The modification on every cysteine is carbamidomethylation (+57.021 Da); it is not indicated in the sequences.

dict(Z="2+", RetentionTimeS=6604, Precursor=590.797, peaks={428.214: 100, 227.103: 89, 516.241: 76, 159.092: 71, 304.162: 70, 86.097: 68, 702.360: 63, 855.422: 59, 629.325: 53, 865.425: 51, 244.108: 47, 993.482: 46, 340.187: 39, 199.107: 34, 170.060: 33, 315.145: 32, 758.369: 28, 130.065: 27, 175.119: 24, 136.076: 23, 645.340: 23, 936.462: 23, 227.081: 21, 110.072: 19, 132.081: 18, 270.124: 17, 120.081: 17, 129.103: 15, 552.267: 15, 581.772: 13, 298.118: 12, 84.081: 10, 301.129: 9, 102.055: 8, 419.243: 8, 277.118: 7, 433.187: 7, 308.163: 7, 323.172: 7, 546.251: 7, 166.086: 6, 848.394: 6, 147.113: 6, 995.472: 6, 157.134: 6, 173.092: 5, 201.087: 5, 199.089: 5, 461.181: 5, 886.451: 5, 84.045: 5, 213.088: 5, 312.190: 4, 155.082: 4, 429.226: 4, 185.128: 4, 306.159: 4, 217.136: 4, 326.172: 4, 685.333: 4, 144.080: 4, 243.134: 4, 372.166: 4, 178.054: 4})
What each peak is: y1 175.119 | y2 304.162 | y4 516.241 | y5 629.325 | y6 758.369 | y7 855.422 | y7²⁺ 428.214 | b2 213.088 | b3 326.172 | b5 552.267 | y5-H2O²⁺ 306.159 | b3-H2O 308.163 | a1 84.045 | int. TIP 312.190 | int. IPE 340.187 | L/I immonium 86.097 | E immonium 102.055
Peptide call: [Gln->pyro-Glu]-QTIPELPDER
Match confidence: 0.99
Other possibilities: none
Intensity explained: 40% | Bond coverage: 7 of 9 | Source protein: Aspartyl/glutamyl-tRNA(Asn/Gln) amidotransferase subunit B (gatB, Q9RF06) | Residues: 290-299 | Measured neutral mass: 1179.579 Da | Residues whose order the peaks leave open: Q1-T2, P7-D8
Probably co-isolated: WGAYGPELMR, 2+, precursor 590.28. Ions: b2 244.108 | b3 315.145 | y3 419.243 | y5 645.340 | y6 702.360 | y7 865.425 | y8 936.462 | y9 993.482

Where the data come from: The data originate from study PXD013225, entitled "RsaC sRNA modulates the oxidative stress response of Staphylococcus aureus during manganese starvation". The sample was obtained from Staphylococcus aureus. The study examines how the atypical small RNA RsaC of Staphylococcus aureus controls the oxidative stress response, manganese import and nutritional immunity. Label-free proteomics compared cytoplasmic proteins of tested strains grown for 6 h in BHI or in manganese-depleted (chelex-treated) BHI with or without added MnCl2. Sample details: material: cytoplasmic proteins; method: label-free nanoLC-MS/MS. Proteins were subjected to digestion with trypsin.